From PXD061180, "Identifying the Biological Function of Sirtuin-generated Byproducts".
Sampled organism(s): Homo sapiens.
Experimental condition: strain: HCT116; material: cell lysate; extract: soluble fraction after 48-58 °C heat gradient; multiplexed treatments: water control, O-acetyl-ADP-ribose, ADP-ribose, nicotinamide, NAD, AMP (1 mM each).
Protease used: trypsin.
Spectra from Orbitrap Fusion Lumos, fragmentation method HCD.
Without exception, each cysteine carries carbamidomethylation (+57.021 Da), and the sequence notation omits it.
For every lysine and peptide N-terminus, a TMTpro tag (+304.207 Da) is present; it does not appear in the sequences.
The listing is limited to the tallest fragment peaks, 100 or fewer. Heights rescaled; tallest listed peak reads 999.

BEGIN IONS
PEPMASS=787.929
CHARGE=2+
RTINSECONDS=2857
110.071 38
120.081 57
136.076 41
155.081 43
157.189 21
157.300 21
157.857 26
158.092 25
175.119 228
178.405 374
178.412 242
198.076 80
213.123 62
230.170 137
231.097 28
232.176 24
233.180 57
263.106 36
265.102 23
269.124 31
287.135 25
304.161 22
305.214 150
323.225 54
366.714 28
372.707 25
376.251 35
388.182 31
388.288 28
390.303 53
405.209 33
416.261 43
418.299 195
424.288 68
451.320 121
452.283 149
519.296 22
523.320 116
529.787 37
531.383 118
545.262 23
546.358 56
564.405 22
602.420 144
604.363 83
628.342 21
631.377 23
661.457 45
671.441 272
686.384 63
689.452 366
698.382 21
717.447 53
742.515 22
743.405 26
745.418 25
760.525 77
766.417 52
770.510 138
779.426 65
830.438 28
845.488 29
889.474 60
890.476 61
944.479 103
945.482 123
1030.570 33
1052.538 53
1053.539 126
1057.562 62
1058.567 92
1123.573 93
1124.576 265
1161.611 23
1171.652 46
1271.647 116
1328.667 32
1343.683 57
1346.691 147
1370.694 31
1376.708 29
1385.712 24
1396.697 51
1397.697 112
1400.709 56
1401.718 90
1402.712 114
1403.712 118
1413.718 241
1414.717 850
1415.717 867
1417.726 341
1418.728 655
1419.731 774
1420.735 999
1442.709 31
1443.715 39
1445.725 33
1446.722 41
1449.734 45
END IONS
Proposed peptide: FAYGSNLLTER
Chance of being right: 90%
Formula: C65[13C]7H112N16[15N]2O21; Cleavages seen: 10 of 10; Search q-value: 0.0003; Order not shown by the fragments: none
Annotated peaks: y1 at 175.119, intact tag at 305.214, b1 at 452.283, b6 iso1 at 945.482, b2 at 523.320, b6 at 944.479, y10 at 1123.573, a1 at 424.288, b3 at 686.384, b7 at 1057.562, y8 iso1 at 890.476, y8 at 889.474, immonium F at 120.081, y9 at 1052.538, immonium Y at 136.076, y3 at 405.209, y3-NH3 at 388.182, b5 at 830.438, b4 at 743.405, y2-NH3 at 287.135, y1-NH3 at 158.092, y6 at 745.418, y5 at 631.377, y2 at 304.161